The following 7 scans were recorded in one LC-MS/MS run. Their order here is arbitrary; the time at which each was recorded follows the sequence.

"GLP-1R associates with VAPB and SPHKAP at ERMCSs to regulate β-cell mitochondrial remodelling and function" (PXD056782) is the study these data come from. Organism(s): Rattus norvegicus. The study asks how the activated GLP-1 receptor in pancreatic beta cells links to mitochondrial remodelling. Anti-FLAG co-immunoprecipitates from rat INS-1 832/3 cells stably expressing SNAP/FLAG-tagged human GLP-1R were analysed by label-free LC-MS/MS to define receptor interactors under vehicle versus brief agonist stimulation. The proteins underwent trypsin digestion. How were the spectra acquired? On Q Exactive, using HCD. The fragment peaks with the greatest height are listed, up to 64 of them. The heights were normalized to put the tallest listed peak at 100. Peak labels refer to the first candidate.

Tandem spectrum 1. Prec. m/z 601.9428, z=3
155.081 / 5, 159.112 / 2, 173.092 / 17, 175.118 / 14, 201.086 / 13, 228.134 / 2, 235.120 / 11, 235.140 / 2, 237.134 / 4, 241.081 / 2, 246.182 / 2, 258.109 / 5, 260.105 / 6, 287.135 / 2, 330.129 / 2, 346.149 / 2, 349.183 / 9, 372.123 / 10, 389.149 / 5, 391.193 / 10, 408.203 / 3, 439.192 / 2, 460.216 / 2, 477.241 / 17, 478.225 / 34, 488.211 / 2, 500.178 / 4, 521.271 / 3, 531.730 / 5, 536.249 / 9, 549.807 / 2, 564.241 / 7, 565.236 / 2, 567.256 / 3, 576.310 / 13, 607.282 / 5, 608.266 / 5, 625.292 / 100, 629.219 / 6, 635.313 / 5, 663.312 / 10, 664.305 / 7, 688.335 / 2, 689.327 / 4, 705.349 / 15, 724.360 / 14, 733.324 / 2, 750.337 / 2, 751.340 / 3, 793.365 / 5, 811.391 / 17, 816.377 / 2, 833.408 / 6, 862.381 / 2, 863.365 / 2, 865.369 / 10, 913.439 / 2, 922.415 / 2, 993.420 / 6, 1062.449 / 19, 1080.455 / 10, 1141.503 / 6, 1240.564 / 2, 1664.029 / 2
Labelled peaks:
173.092 → a2+
175.118 → y1+
201.086 → b2+
235.120 → internal PH
237.134 → internal HV
287.135 → y2-NH3+
330.129 → b3+
391.193 → y3+
439.192 → internal HVSD
460.216 → y4-H2O+
478.225 → y4+
488.211 → b9-H2O++
531.730 → b10-H2O++
564.241 → b5+
607.282 → y5-H2O+
608.266 → y5-NH3+
625.292 → y5+
635.313 → a6+
663.312 → b6+
664.305 → internal PHVSDQ
689.327 → y12++
724.360 → y6+
750.337 → b7+
793.365 → y14-H2O++
811.391 → y7+
865.369 → b8+
922.415 → y8-NH3+
993.420 → b9+
1062.449 → b10-H2O+
1080.455 → b10+
1141.503 → y10+
1240.564 → y11+
Hits: {"AEEPHVSDQSVFSSER": "very high"}
Eluted at 54.3 min

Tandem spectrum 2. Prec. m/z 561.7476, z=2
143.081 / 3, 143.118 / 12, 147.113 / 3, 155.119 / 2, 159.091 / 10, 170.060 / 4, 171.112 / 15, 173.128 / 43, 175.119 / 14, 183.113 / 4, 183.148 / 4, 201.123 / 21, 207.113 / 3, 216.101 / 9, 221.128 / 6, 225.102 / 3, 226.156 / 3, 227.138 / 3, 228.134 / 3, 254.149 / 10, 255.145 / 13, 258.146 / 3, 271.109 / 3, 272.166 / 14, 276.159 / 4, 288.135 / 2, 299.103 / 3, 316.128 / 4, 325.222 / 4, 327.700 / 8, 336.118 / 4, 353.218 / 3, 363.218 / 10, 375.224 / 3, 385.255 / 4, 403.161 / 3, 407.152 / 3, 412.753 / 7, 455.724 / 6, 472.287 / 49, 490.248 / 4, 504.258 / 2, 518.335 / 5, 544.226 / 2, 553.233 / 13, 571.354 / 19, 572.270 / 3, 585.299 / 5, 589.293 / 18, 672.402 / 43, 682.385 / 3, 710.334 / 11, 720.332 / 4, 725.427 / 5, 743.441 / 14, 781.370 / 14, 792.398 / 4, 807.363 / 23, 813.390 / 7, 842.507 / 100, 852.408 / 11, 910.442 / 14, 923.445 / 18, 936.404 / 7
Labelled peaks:
159.091 → imm W
175.119 → y1+
288.135 → a2+
316.128 → b2+
403.161 → b3+
553.233 → p-NH3++
572.270 → y5-NH3+
589.293 → y5+
720.332 → y6+
807.363 → y7+
936.404 → y8+
Hits: {"WESMPTTDR": "very high"}
Probable second peptide in the scan: SLAAAGYDVEK [z=2] - y1+ 147.113, b2+ 201.123, y3+ 375.224, y4+ 490.248, y6+ 710.334, y7+ 781.370, y8+ 852.408, y9+ 923.445
Eluted at 54.7 min

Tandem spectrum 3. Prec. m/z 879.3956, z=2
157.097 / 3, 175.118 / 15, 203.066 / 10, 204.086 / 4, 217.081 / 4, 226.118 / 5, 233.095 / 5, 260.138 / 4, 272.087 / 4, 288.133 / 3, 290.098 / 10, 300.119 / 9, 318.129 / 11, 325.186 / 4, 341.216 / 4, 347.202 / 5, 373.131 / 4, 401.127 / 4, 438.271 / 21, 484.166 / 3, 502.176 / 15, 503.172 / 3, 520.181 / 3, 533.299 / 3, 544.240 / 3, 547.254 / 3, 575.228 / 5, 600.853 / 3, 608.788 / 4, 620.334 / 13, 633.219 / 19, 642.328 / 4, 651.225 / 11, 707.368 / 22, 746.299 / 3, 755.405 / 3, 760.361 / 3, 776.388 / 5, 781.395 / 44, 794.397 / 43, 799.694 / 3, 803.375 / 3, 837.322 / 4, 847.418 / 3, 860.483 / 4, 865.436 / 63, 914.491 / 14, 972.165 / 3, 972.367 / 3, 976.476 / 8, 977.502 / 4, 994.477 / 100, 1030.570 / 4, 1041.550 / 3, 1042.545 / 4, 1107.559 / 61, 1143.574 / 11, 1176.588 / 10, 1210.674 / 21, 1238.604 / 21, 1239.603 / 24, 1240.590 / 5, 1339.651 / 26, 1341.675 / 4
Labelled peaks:
175.118 → y1+
203.066 → b2+
217.081 → internal SE
233.095 → internal TM
272.087 → b3-H2O+
290.098 → b3+
300.119 → internal SET-H2O
318.129 → internal SET
347.202 → y3+
401.127 → b4-H2O+
502.176 → b5-H2O+
520.181 → b5+
533.299 → y5+
620.334 → y6+
633.219 → b6-H2O+
651.225 → b6+
707.368 → y7+
746.299 → b7-H2O+
776.388 → y8-H2O+
794.397 → y8+
847.418 → y9-H2O+
865.436 → y9+
976.476 → y10-H2O+
994.477 → y10+
1107.559 → y11+
1238.604 → y12+
1239.603 → y12+ iso1
1339.651 → y13+
Hits: {"SDSETMIEASSSSVATR": "very high"}
Eluted at 61.2 min

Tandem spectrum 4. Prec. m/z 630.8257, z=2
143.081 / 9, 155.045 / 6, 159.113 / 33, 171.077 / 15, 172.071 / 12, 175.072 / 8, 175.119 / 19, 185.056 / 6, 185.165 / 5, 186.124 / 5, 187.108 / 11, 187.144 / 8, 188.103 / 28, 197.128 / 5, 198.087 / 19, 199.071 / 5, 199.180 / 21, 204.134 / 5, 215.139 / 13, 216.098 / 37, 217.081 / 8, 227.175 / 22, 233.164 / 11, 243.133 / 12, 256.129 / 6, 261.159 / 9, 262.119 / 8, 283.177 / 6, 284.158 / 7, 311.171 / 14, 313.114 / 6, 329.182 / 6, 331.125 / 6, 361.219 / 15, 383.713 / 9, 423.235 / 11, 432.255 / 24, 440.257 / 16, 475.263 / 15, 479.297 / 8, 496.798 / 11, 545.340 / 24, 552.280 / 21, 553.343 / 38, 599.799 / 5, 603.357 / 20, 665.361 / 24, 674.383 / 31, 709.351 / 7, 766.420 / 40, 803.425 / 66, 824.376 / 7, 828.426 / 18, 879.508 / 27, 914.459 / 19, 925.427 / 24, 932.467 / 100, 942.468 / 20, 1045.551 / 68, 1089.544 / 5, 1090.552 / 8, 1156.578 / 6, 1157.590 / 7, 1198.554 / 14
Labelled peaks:
159.113 → internal SV-CO
175.119 → y1+
187.108 → internal SV
187.144 → internal TL-CO
188.103 → a2+
197.128 → internal TL-H2O
198.087 → b2-H2O+
199.071 → b2-NH3+
215.139 → internal TL
216.098 → b2+
243.133 → internal LE
311.171 → b3-H2O+
329.182 → b3+
361.219 → y3+
432.255 → y4+
545.340 → y5+
674.383 → y6+
803.425 → y7+
914.459 → y8-H2O+
932.467 → y8+
1045.551 → y9+
Hits: {"NTLEEELASVR": "very high"}
Probable second peptide in the scan: GNFNYIEFTR [z=2] - b2+ 172.071, y3+ 423.235, y4+ 552.280, y5+ 665.361, y6+ 828.426, y7+ 942.468
Eluted at 79.7 min

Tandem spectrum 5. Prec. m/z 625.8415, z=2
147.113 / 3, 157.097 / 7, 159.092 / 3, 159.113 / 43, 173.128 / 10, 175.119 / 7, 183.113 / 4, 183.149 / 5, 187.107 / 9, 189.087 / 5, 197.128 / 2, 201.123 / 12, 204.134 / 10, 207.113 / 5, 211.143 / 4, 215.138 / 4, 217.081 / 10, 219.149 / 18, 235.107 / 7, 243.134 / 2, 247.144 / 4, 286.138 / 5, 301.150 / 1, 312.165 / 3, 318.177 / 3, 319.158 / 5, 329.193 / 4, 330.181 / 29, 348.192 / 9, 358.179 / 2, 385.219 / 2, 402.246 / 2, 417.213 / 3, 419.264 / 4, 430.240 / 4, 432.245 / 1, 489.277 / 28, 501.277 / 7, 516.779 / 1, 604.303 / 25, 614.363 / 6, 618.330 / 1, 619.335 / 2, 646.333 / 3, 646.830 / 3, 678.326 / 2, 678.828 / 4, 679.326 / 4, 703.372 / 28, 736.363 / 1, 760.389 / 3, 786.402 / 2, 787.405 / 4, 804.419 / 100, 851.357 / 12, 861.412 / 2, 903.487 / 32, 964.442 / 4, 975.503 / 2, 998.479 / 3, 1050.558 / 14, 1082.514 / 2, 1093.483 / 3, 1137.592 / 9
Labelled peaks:
173.128 → a2+
175.119 → y1+
183.113 → b2-H2O+
201.123 → b2+
207.113 → internal SF-CO
219.149 → internal FV-CO
235.107 → internal SF
247.144 → internal FV
330.181 → b3-H2O+
348.192 → b3+
385.219 → y3-NH3+
402.246 → y3+
489.277 → y4+
516.779 → y9-H2O++
604.303 → y5+
703.372 → y6+
804.419 → y7+
903.487 → y8+
1050.558 → y9+
1137.592 → y10+
Hits: {"LSFVTVDSNLR": "very high"}
Eluted at 78.9 min

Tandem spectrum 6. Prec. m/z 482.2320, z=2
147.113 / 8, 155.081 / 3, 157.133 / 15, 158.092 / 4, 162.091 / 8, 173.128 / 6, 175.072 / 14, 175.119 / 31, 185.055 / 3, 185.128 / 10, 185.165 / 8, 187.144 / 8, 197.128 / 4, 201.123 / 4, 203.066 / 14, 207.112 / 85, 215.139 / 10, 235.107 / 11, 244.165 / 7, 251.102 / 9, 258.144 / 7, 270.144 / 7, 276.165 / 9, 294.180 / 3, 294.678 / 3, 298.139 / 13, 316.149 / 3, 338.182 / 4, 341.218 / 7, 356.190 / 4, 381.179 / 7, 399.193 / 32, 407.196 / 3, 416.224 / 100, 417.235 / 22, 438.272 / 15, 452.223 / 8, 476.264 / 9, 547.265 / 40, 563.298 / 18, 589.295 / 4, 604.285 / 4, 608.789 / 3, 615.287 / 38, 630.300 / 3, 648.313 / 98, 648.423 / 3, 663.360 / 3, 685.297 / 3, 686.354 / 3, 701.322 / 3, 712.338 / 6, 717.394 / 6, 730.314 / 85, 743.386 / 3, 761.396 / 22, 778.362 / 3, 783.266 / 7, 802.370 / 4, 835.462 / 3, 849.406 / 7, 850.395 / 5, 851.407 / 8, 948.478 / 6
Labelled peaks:
155.081 → internal PG
158.092 → y1-NH3+
173.128 → internal SL-CO
175.072 → a2+
175.119 → y1+
185.055 → b2-H2O+
187.144 → internal LT-CO
197.128 → internal LT-H2O
201.123 → internal SL
203.066 → b2+
215.139 → internal LT
298.139 → b3-H2O+
316.149 → b3+
416.224 → y4+
547.265 → y5+
630.300 → y6-H2O+
648.313 → y6+
743.386 → y7-H2O+
761.396 → y7+
Hits: {"DSLTMPGSR": "very high"}
Eluted at 55.5 min

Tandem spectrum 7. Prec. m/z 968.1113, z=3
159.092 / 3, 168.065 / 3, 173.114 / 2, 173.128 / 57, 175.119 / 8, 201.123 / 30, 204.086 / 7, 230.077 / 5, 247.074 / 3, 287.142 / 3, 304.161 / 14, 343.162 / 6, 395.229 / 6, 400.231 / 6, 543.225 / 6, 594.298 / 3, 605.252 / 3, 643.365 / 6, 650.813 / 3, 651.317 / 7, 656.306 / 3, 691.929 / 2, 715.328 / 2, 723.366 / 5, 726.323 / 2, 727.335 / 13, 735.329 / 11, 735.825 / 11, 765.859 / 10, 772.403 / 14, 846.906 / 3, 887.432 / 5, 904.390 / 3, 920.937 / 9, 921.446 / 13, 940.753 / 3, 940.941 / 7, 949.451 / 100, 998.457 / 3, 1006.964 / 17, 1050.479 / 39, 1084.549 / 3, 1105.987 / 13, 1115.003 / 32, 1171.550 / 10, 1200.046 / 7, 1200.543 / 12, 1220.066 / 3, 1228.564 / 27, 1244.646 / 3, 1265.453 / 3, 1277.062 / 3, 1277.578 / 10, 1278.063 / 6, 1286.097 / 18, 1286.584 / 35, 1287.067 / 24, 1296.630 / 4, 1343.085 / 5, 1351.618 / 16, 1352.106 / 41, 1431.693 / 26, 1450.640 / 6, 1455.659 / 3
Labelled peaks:
173.128 → a2+
175.119 → y1+
201.123 → b2+
230.077 → internal DGG
247.074 → internal MD
343.162 → internal DGGL
400.231 → y3+
543.225 → b6-H2O+
643.365 → y5+
650.813 → y11++
656.306 → b7-H2O+
715.328 → y12++
765.859 → y13++
772.403 → y6+
887.432 → y7+
920.937 → y16++
921.446 → y16++ iso1
940.941 → y17-NH3++
949.451 → y17++
998.457 → y8-H2O+
1006.964 → y18++
1050.479 → y19++
1105.987 → y20-H2O++
1115.003 → y20++
1171.550 → y21++
1200.046 → y22++
1200.543 → y22++ iso1
1228.564 → y23++
1277.062 → y24-H2O++
1277.578 → y24-NH3++
1343.085 → y25-NH3++
Hits: {"TVMDGGLESDGPNVTENGLEDESRPQR": "very high"}
Eluted at 69.6 min